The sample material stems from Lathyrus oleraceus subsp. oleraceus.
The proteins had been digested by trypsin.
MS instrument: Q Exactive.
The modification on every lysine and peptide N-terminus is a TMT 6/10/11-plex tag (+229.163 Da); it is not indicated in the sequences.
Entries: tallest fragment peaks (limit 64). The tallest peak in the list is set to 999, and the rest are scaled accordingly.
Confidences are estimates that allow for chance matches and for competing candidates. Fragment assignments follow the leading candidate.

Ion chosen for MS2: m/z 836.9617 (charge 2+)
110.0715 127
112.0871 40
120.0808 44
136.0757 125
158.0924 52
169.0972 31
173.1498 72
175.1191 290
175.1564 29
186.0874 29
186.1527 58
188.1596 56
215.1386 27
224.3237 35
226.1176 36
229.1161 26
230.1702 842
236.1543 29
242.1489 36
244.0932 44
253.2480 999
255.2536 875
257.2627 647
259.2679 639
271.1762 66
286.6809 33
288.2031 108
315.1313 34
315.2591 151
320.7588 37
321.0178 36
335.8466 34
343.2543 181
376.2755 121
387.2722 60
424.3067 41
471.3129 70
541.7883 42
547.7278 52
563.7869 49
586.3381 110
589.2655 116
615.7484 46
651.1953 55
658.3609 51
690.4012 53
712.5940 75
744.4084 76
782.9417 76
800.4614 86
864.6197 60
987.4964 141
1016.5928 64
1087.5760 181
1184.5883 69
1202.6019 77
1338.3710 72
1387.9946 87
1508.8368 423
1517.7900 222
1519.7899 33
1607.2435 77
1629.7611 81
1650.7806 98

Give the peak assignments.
{"y1": 175.1191, "y2": 288.2031, "y3": 387.2722, "y7": 800.4614, "y10": 1087.5760, "y11": 1202.6019, "b1": 343.2543, "b2": 471.3129, "b3": 586.3381, "b5": 744.4084, "b7": 987.4964, "y1-17": 158.0924, "y2-17": 271.1762, "y11-18": 1184.5883, "a1": 315.2591, "immonium R-17": 112.0871, "whole tag": 230.1702}

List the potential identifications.
IQDSAENLGEVLR
Confidence: almost certain, 99%

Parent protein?
Transmembrane 9 superfamily member (KIW84_051133, A0A9D5AD52, Pisum sativum), residues 68 to 80.

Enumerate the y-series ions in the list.
y1, y2, y3, y7, y10 and y11.